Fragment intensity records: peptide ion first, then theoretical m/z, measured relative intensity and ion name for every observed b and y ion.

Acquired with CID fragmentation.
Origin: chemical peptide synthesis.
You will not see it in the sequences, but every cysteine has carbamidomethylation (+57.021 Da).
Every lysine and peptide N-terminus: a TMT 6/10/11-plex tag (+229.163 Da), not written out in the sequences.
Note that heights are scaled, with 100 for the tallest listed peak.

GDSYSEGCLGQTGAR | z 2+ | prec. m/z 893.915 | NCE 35
{287.192, 4} b(1)
{303.178, 2} y(3)
{402.219, 59} b(2)
{404.225, 3} y(4)
{489.251, 12} b(3)
{532.284, 2} y(5)
{589.305, 15} y(6)
{652.314, 20} b(4)
{702.389, 9} y(7)
{739.346, 16} b(5)
{862.420, 16} y(8)
{868.389, 49} b(6)
{919.441, 74} y(9)
{925.410, 10} b(7)
{1048.484, 16} y(10)
{1085.441, 25} b(8)
{1135.516, 36} y(11)
{1198.525, 22} b(9)
{1255.546, 13} b(10)
{1298.579, 16} y(12)
{1383.605, 18} b(11)
{1385.611, 100} y(13)
{1484.652, 6} b(12)
{1500.638, 7} y(14)
{1541.674, 5} b(13)
{1612.711, 11} b(14)

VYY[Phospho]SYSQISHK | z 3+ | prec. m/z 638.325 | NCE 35
{188.642, 1} y(1)^2
{257.171, 16} y(2)^2
{300.687, 19} y(3)^2
{329.239, 8} b(1)
{357.229, 14} y(4)^2
{376.276, 73} y(1)
{421.258, 7} y(5)^2
{464.774, 20} y(6)^2
{492.302, 12} b(2)
{513.335, 51} y(2)
{546.306, 5} y(7)^2
{589.822, 12} y(8)^2
{600.367, 100} y(3)
{711.337, 7} y(9)^2
{713.451, 24} y(4)
{735.332, 8} b(3)
{769.350, 12} b(10)^2
{792.868, 9} y(10)^2
{822.364, 20} b(4)
{841.509, 2} y(5)
{928.541, 5} y(6)
{985.427, 35} b(5)
{1072.459, 7} b(6)
{1091.605, 1} y(7)
{1200.518, 12} b(7)
{1313.602, 10} b(8)

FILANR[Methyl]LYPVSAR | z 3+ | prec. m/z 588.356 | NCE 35
{175.119, 5} y(1)
{265.158, 5} y(5)^2
{333.188, 3} y(3)
{346.690, 1} y(6)^2
{377.239, 10} b(1)
{432.257, 3} y(4)
{479.805, 27} b(6)^2
{488.290, 3} y(8)^2
{490.323, 14} b(2)
{529.309, 43} y(5)
{536.347, 12} b(7)^2
{545.312, 4} y(9)^2
{580.830, 5} y(10)^2
{603.407, 17} b(3)
{617.879, 41} b(8)^2
{637.372, 10} y(11)^2
{666.406, 4} b(9)^2
{674.444, 17} b(4)
{692.373, 28} y(6)
{693.914, 26} y(12)^2
{715.940, 39} b(10)^2
{759.456, 47} b(11)^2
{788.487, 14} b(5)
{794.974, 36} b(12)^2
{805.457, 100} y(7)
{958.604, 1} b(6)
{1234.751, 3} b(8)

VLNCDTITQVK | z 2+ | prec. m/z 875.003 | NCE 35
{329.239, 29} b(1)
{376.276, 49} y(1)
{442.323, 23} b(2)
{459.795, 2} y(6)^2
{475.344, 29} y(2)
{556.366, 21} b(3)
{603.403, 21} y(3)
{704.450, 59} y(4)
{716.396, 10} b(4)
{817.534, 16} y(5)
{831.423, 100} b(5)
{918.582, 84} y(6)
{932.471, 24} b(6)
{1033.609, 19} y(7)
{1045.555, 36} b(7)
{1146.603, 16} b(8)
{1193.640, 21} y(8)
{1274.661, 23} b(9)
{1307.683, 37} y(9)
{1373.730, 34} b(10)
{1420.767, 46} y(10)

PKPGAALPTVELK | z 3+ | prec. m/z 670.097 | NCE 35
{342.744, 6} b(2)^2
{359.239, 2} y(4)^2
{376.276, 31} y(1)
{409.763, 1} y(5)^2
{419.781, 4} b(4)^2
{455.300, 22} b(5)^2
{458.289, 18} y(6)^2
{489.360, 31} y(2)
{490.818, 100} b(6)^2
{514.831, 3} y(7)^2
{547.360, 99} b(7)^2
{550.350, 2} y(8)^2
{585.868, 6} y(9)^2
{595.887, 6} b(8)^2
{614.379, 3} y(10)^2
{618.402, 33} y(3)
{646.411, 21} b(9)^2
{684.481, 5} b(2)
{695.945, 7} b(10)^2
{717.471, 18} y(4)
{760.466, 27} b(11)^2
{781.534, 2} b(3)
{817.008, 9} b(12)^2
{818.518, 14} y(5)
{838.555, 1} b(4)
{841.534, 3} y(12)^2
{909.592, 3} b(5)
{915.571, 77} y(6)
{980.629, 10} b(6)
{1028.655, 3} y(7)
{1093.713, 28} b(7)
{1099.692, 2} y(8)
{1324.804, 3} y(11)

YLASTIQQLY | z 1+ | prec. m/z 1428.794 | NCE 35
{506.318, 10} b(2)
{577.355, 16} b(3)
{664.387, 12} b(4)
{765.434, 23} b(5)
{878.518, 31} b(6)
{1006.577, 44} b(7)
{1036.567, 1} y(9)
{1134.636, 85} b(8)
{1247.720, 100} b(9)

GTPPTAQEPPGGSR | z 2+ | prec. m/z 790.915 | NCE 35
{287.192, 5} b(1)
{376.194, 3} y(4)
{388.239, 21} b(2)
{414.204, 3} y(8)^2
{473.247, 3} y(5)
{548.773, 2} y(11)^2
{570.299, 100} y(6)
{597.299, 29} y(12)^2
{683.393, 4} b(5)
{699.342, 3} y(7)
{754.430, 6} b(6)
{827.401, 3} y(8)
{882.488, 11} b(7)
{898.438, 4} y(9)
{999.485, 3} y(10)
{1011.531, 78} b(8)
{1096.538, 7} y(11)
{1108.584, 2} b(9)
{1193.591, 50} y(12)
{1294.639, 3} y(13)
{1406.711, 3} b(13)

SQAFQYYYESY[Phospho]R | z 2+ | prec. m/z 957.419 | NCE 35
{317.202, 10} b(1)
{418.149, 4} y(2)
{445.261, 32} b(2)
{480.679, 1} y(6)^2
{505.181, 46} y(3)
{516.298, 39} b(3)
{634.223, 5} y(4)
{663.366, 41} b(4)
{699.774, 3} y(9)^2
{735.292, 3} y(10)^2
{791.425, 100} b(5)
{797.287, 52} y(5)
{799.322, 2} y(11)^2
{960.350, 2} y(6)
{1117.552, 70} b(7)
{1123.413, 53} y(7)
{1251.472, 5} y(8)
{1280.615, 40} b(8)
{1398.540, 37} y(9)
{1409.657, 65} b(9)
{1469.577, 36} y(10)
{1496.690, 7} b(10)
{1739.719, 12} b(11)

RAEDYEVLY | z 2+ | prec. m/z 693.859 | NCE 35
{295.165, 4} y(2)
{351.193, 13} b(4)^2
{386.271, 1} b(1)
{432.724, 2} b(5)^2
{497.246, 42} b(6)^2
{546.780, 68} b(7)^2
{586.351, 2} b(3)
{603.322, 100} b(8)^2
{701.378, 12} b(4)
{801.367, 1} y(6)
{864.441, 2} b(5)
{993.484, 11} b(6)
{1092.552, 20} b(7)
{1205.636, 4} b(8)

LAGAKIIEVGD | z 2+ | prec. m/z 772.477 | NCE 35
{343.254, 9} b(1)
{414.291, 6} b(2)
{450.308, 19} b(5)^2
{471.313, 3} b(3)
{506.850, 31} b(6)^2
{542.350, 3} b(4)
{563.392, 38} b(7)^2
{627.913, 100} b(8)^2
{677.447, 38} b(9)^2
{705.958, 18} b(10)^2
{899.608, 3} b(5)
{1002.603, 4} y(7)
{1012.692, 4} b(6)
{1073.640, 2} y(8)
{1125.776, 3} b(7)
{1130.662, 7} y(9)
{1201.699, 10} y(10)
{1254.819, 2} b(8)

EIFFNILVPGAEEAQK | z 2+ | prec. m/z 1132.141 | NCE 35
{359.213, 1} b(1)
{376.276, 1} y(1)
{472.297, 3} b(2)
{504.334, 1} y(2)
{575.371, 2} y(3)
{619.365, 4} b(3)
{704.414, 2} y(4)
{766.434, 5} b(4)
{833.457, 2} y(5)
{880.477, 9} b(5)
{904.494, 2} y(6)
{961.515, 3} y(7)
{993.561, 18} b(6)
{1058.568, 100} y(8)
{1106.645, 30} b(7)
{1157.636, 13} y(9)
{1205.713, 62} b(8)
{1270.720, 12} y(10)
{1383.804, 3} y(11)
{1497.847, 4} y(12)
{1644.916, 2} y(13)
{1791.984, 2} y(14)

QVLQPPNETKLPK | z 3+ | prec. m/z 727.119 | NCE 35
{358.229, 21} b(1)
{376.276, 8} y(1)
{457.297, 22} b(2)
{472.339, 6} y(4)^2
{473.328, 44} y(2)
{522.863, 25} y(5)^2
{570.381, 26} b(3)
{586.413, 11} y(3)
{587.384, 12} y(6)^2
{644.405, 8} y(7)^2
{692.932, 16} y(8)^2
{698.440, 81} b(4)
{741.458, 100} y(9)^2
{795.493, 1} b(5)
{797.472, 35} b(10)^2
{805.488, 5} y(10)^2
{854.014, 40} b(11)^2
{862.030, 21} y(11)^2
{911.564, 23} y(12)^2
{943.670, 4} y(4)
{1006.588, 1} b(7)
{1044.718, 4} y(5)
{1135.631, 5} b(8)
{1236.679, 2} b(9)
{1287.804, 2} y(7)
{1384.856, 3} y(8)
{1481.909, 8} y(9)